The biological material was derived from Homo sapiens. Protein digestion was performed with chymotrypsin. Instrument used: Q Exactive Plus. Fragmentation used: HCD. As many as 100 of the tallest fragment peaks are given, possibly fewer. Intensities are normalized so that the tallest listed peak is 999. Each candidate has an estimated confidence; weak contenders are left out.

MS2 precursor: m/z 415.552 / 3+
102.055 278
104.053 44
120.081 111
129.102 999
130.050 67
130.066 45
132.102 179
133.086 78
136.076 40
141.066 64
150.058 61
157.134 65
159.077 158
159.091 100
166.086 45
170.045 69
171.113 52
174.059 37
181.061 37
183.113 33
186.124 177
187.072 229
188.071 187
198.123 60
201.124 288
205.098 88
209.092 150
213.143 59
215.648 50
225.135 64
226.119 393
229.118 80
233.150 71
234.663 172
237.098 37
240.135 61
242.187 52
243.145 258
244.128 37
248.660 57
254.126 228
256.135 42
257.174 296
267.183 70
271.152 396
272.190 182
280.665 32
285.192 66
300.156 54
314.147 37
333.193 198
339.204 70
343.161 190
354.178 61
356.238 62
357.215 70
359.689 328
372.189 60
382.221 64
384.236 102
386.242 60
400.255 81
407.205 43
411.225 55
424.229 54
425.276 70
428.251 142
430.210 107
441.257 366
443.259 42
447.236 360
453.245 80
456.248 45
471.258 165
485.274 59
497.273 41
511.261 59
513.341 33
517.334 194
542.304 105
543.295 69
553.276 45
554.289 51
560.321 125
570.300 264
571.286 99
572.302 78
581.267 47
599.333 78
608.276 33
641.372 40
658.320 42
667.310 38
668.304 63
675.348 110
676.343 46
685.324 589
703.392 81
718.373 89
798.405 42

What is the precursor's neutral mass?
M = (m/z − 1.00728) × 3 = 1243.634 Da.

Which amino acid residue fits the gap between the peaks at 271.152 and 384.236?
The peaks are 113.084 apart, matching leucine or isoleucine (L/I) with residue mass 113.084.

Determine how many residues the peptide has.
It has 10 residues.

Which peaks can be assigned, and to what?
205.10: y1 +W
333.19: y2 +K
447.24: y3 +N
560.32: y4 +L
280.67: y4 2+
675.35: y5 +D
271.15: b2 +NR
384.24: b3 +L
441.26: b4 +G
570.30: b5 +E
685.32: b6 +D
798.41: b7 +L
430.21: y3-NH3
543.30: y4-NH3
658.32: y5-NH3
254.13: b2-NH3
424.23: b4-NH3
553.28: b5-NH3
667.31: b6-H2O
668.30: b6-NH3
356.24: a3
542.30: a5
300.16: int(LGE)
343.16: int(DLN)
471.26: int(DLNK)
102.06: immonium E
159.09: immonium W

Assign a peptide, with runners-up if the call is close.
NRLGEDLNKW (prob. 99%)

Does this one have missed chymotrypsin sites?
Uncut after L3 and L7; total 2.

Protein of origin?
Cytoplasmic dynein 1 heavy chain 1 (DYNC1H1, Q14204), residues 1070 to 1079.

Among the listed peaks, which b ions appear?
b2, b3, b4, b5, b6 and b7.

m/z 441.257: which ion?
Peak m/z 441.257 -> b4: the first 4 residues (NRLG), charge 1+.